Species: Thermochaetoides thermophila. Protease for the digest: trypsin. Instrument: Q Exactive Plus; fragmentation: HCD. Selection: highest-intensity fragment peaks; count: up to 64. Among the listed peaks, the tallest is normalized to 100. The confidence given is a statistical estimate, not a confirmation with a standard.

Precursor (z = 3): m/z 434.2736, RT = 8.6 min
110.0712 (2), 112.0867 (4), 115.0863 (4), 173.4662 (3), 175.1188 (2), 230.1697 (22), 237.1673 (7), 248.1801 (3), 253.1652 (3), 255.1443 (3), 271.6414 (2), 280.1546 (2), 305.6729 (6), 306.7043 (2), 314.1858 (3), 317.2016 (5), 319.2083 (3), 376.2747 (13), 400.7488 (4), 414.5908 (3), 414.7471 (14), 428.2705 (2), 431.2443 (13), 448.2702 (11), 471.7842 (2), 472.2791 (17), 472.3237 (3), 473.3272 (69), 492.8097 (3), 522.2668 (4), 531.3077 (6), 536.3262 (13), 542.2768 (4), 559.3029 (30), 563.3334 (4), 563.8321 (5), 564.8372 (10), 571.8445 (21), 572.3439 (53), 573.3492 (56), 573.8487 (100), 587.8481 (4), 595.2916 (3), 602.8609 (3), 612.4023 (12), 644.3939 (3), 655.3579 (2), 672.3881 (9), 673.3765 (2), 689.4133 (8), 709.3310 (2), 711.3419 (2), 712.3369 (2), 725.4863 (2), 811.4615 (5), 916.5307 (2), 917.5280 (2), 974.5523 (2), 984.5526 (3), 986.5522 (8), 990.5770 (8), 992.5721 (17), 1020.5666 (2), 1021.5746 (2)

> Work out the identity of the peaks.
y1 = 376.2747, y2 = 473.3272, y2++ = 237.1673, y6++ = 492.8097, b1 = 317.2016, b2 = 431.2443, b3 = 559.3029, b4 = 672.3881, b5++ = 414.7471, y3-NH3 = 612.4023, y3-NH3++ = 306.7043, y4-NH3 = 725.4863, b3-NH3 = 542.2768, b4-NH3 = 655.3579, b5-NH3 = 811.4615, a3 = 531.3077, a4 = 644.3939, prec-H2O+++ = 428.2705, immonium R-NH3 = 112.0867, tag ion = 230.1697

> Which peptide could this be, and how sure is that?
- [TMT6plex]-SNQLRPK[TMT6plex] (99%)